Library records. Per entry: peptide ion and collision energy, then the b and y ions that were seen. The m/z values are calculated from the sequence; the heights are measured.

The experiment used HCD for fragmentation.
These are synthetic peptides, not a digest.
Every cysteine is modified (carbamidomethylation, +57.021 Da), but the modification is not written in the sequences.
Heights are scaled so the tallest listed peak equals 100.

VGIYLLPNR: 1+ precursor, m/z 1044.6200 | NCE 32
175.119:72 <y1>
270.181:31 <b3>
386.215:100 <y3>
433.245:61 <b4>
499.299:22 <y4>
546.329:88 <b5>
659.413:39 <b6>

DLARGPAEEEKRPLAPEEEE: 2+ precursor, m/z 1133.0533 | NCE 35
148.060:2 <y1>
229.118:12 <b2>
277.103:1 <y2>
300.155:4 <b3>
406.146:2 <y3>
456.257:26 <b4>
513.278:7 <b5>
632.241:34 <y5>
676.849:11 <b12++>
681.368:4 <b7>
703.278:7 <y6>
725.376:1 <b13++>
781.918:6 <b14++>
810.410:12 <b8>
817.436:12 <b15++>
876.918:2 <y15++>
905.429:7 <y16++>
913.415:13 <y8>
930.484:23 <b17++>
939.453:11 <b9>
983.479:4 <y17++>
995.005:19 <b18++>
1018.998:7 <y18++>
1059.527:22 <b19++>
1069.516:10 <y9>
1075.540:100 <y19++>
1196.591:6 <b11>
1197.611:24 <y10>
1326.654:5 <y11>
1352.692:2 <b12>
1455.696:3 <y12>

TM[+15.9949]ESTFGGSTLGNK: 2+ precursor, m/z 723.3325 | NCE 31
147.113:11 <y1>
249.090:100 <b2>
261.156:9 <y2>
318.177:37 <y3>
378.133:43 <b3>
431.261:13 <y4>
465.165:14 <b4>
532.309:8 <y5>
676.362:19 <y7>
733.384:80 <y8>
880.452:61 <y9>
981.500:48 <y10>
1068.532:51 <y11>
1197.575:76 <y12>